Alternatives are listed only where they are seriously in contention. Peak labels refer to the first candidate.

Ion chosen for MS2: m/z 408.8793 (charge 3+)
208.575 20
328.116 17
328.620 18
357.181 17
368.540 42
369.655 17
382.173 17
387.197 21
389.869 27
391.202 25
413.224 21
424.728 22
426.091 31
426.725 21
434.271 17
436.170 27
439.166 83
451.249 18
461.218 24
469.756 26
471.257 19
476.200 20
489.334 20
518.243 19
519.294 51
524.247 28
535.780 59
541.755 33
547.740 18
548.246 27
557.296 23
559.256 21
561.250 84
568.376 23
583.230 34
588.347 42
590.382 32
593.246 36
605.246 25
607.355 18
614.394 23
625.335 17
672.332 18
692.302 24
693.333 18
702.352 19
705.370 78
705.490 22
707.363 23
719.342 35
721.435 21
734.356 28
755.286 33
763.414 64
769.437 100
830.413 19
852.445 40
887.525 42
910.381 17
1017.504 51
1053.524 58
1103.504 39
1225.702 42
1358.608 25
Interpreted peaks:
391.202	y3 +M[Oxidation]PK
519.294	y4 +K
769.437	y6 +HL
535.780	y8^2 +DW
389.869	y9^3 +P
593.246	b5
469.756	y7-17^2
1053.524	y8-17
Peptide call: GPDWHLKM[Oxidation]PK
Est. probability: 0.95
Modified residues: oxidation on M8; Calculated monoisotopic mass: 1223.6121 Da; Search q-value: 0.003; From protein: Neuroblast differentiation-associated protein AHNAK (AHNAK, Q09666); Observed mass: 1223.616 Da

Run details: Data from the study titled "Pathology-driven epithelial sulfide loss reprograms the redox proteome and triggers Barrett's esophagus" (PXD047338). Sampled organism(s): Homo sapiens. The sample: material: esophageal biopsy. Peptides were generated by digestion with trypsin. The spectra were recorded on timsTOF Pro 2.